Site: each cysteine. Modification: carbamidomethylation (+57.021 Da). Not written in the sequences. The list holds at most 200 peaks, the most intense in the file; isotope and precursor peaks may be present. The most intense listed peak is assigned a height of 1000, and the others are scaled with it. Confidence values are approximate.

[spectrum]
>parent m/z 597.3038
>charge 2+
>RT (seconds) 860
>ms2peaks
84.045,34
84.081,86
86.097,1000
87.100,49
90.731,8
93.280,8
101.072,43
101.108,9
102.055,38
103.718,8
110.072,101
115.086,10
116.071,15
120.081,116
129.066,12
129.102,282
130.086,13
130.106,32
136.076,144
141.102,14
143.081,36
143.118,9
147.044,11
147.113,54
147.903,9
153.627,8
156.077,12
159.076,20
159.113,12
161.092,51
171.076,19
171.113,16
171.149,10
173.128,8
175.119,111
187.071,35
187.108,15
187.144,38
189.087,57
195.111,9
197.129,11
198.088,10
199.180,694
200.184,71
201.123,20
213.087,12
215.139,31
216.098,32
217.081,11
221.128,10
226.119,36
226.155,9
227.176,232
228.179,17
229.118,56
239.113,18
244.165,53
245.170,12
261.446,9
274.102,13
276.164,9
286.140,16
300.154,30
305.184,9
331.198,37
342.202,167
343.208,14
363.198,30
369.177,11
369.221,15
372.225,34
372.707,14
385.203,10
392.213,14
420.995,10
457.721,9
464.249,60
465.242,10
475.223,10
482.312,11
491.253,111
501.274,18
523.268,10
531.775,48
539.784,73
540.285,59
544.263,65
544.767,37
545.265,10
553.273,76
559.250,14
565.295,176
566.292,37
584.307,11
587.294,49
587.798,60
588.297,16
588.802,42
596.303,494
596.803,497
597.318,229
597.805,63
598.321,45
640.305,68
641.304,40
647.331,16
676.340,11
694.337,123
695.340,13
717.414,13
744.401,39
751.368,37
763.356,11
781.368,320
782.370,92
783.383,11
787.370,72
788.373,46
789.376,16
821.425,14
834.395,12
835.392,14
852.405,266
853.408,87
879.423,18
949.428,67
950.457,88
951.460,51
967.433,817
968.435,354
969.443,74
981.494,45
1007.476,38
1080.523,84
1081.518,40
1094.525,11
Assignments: 175.119 y1 +R, 276.164 y2 +T, 363.198 y3 +S, 464.249 y4 +T, 565.295 y5 +T, 694.337 y6 +E, 781.368 y7 +S, 852.405 y8 +A, 967.433 y9 +D, 1080.523 y10 +L, 227.176 b2 +LL, 342.202 b3 +D, 763.356 y7-H2O, 834.395 y8-H2O, 949.428 y9-H2O, 199.180 a2, 159.076 int. AS, 161.092 int. TS-CO, 171.076 int. TS-H2O, 187.071 int. DA, 189.087 int. TS, 201.123 int. LD-CO, 217.081 int. SE, 229.118 int. LD, 274.102 int. DAS, 300.154 int. LDA, 84.045 imm. E-H2O, 86.097 imm. L/I, 102.055 imm. E, 87.100 imm. L/I iso1, 200.184 a2 iso1, 228.179 b2 iso1, 343.208 b3 iso1, 695.340 y6 iso1, 782.370 y7 iso1, 853.408 y8 iso1, 968.435 y9 iso1, 969.443 y9 iso2, 1081.518 y10 iso1
ID: LLDASETTSTR [0.99]
Molecular formula: C48H84N14O21
Monoisotopic mass: 1192.5935 Da
Mass error: -0.4 ppm
Share of listed intensity explained: 55%
Bond coverage: 10 of 10
Protein: E3 ubiquitin/ISG15 ligase TRIM25 (TRIM25, Q14258)
Precursor neutral mass: 1192.593 Da

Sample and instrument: Sampled organism(s): Homo sapiens. Recorded for this sample: run type: fraction series; strain: Hep3B; material: cells; health: hepatocellular carcinoma; method: Q Exactive, data-dependent LC-MS/MS; fraction: fraction 22. Fragmentation technique: HCD.